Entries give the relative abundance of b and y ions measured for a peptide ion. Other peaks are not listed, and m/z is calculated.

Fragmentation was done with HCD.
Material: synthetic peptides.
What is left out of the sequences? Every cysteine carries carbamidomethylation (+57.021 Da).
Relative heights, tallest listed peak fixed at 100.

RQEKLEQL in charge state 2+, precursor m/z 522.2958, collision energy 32
132.102 11 y1
260.160 25 y2
285.167 13 b2
328.198 9 b5++
389.203 4 y3
392.719 29 b6++
414.210 50 b3
456.749 37 b7++
542.305 43 b4
630.382 3 y5
655.389 51 b5
784.431 100 b6
912.490 10 b7

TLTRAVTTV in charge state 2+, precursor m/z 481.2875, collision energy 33
118.086 47 y1
215.139 24 b2
219.134 63 y2
272.166 4 b5++
316.187 2 b3
320.182 6 y3
321.700 3 b6++
372.224 2 b7++
472.288 17 b4
543.325 27 b5
642.393 61 b6
646.388 7 y6
743.441 63 b7
747.436 100 y7
844.489 39 b8
860.520 5 y8

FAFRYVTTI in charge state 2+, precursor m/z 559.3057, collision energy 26
132.102 42 y1
219.113 22 b2
233.150 89 y2
334.197 15 y3
343.176 1 b5++
392.711 6 b6++
443.235 9 b7++
493.758 6 b8++
522.282 8 b4
685.346 10 b5
752.430 7 y6
784.414 82 b6
885.462 100 b7
899.499 46 y7
970.536 13 y8
986.509 64 b8

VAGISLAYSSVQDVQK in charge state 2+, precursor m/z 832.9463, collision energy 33
147.113 14 y1
171.113 46 b2
228.134 100 b3
275.171 22 y2
341.218 9 b4
374.240 20 y3
428.250 14 b5
489.267 31 y4
541.334 4 b6
612.372 3 b7
617.325 33 y5
716.394 12 y6
803.426 32 y7
890.458 66 y8
1053.521 73 y9
1124.558 89 y10
1237.642 24 y11
1291.653 9 b13
1324.674 59 y12
1437.758 4 y13
1494.780 6 y14

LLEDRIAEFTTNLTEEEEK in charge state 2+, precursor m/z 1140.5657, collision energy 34
147.113 57 y1
227.175 24 b2
276.155 73 y2
405.198 33 y3
534.241 67 y4
594.817 10 b10++
627.346 38 b5
663.283 52 y5
702.362 11 b12++
740.430 17 b6
758.904 16 b13++
764.331 66 y6
811.467 43 b7
877.415 31 y7
905.447 33 y15++
940.510 100 b8
962.960 21 y16++
991.458 26 y8
1087.578 59 b9
1092.505 21 y9
1188.626 39 b10
1193.553 27 y10
1289.674 42 b11
1340.622 17 y11
1403.717 76 b12
1469.664 16 y12
1516.801 52 b13
1540.701 11 y13
1617.848 35 b14
1746.891 40 b15
1875.933 30 b16